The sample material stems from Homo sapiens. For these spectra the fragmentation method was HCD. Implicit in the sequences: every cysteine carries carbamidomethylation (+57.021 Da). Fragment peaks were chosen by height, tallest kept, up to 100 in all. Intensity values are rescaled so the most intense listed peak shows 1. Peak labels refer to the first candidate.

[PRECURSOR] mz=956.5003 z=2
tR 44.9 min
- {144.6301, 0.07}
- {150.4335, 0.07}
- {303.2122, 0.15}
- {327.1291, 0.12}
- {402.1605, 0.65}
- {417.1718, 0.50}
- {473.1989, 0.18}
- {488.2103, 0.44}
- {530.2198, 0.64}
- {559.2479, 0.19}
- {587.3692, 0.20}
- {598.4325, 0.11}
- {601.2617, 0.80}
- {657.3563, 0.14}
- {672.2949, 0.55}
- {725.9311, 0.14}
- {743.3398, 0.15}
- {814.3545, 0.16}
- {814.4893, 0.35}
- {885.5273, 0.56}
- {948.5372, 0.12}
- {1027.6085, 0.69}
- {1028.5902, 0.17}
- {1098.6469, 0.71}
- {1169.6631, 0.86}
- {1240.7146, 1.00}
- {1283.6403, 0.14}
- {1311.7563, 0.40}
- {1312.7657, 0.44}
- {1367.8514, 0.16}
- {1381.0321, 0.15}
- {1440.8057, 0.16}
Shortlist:
1) AEKGGASAAAAAAAAAAAAAAAAR: 60%
2) AQSPGAVEEILDRENKR: 15%
Precursor neutral mass: 1910.986 Da